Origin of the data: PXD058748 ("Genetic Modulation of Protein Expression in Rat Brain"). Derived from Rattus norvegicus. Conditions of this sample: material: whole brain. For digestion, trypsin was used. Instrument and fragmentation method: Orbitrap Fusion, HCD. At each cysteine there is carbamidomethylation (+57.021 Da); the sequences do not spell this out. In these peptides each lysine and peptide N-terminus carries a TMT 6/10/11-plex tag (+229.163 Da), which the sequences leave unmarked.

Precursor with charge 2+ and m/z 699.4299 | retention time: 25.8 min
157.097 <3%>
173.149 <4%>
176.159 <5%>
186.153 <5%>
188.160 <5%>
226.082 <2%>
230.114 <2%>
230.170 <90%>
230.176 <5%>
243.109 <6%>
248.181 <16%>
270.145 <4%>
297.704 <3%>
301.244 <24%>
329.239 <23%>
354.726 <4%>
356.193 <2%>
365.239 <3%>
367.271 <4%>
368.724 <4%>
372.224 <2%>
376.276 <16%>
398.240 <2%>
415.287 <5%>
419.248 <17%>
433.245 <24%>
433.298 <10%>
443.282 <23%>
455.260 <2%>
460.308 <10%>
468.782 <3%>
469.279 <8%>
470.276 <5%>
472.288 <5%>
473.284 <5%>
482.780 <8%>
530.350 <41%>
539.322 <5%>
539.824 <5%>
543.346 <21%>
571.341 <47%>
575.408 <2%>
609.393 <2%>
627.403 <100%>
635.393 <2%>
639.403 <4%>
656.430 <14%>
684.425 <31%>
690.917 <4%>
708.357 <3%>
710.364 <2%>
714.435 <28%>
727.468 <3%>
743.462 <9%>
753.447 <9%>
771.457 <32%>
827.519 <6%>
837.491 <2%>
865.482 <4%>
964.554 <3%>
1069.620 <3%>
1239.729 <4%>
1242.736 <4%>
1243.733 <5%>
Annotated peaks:
y1 +K	376.276
y2 +G	433.298
y3 +P	530.350
y4 +P	627.403
y5 +S	714.435
y6 +L	827.519
y8 +NQ	1069.620
b1 +V	329.239
b2 +N	443.282
b3 +Q	571.341
b4 +L	684.425
b5 +S	771.457
y4-H2O	609.393
b5-H2O	753.447
a1	301.244
a2	415.287
a3	543.346
a4	656.430
a5	743.462
precursor-NH3++	690.917
internal NQ	243.109
internal NQL	356.193
whole tag	230.170
Rank 1: VNQLSPPGK - 99%
Modified residues: only the fixed ones | Theoretical neutral mass: 1396.8444 Da | Precursor mass error: +0.6 ppm | Share of listed intensity explained: 72% | From protein: BMP/retinoic acid-inducible neural-specific protein 2 (Brinp2, Q8K1M8) | Species: Rattus norvegicus | Neutral mass: 1396.845 Da | Order not shown by the fragments: none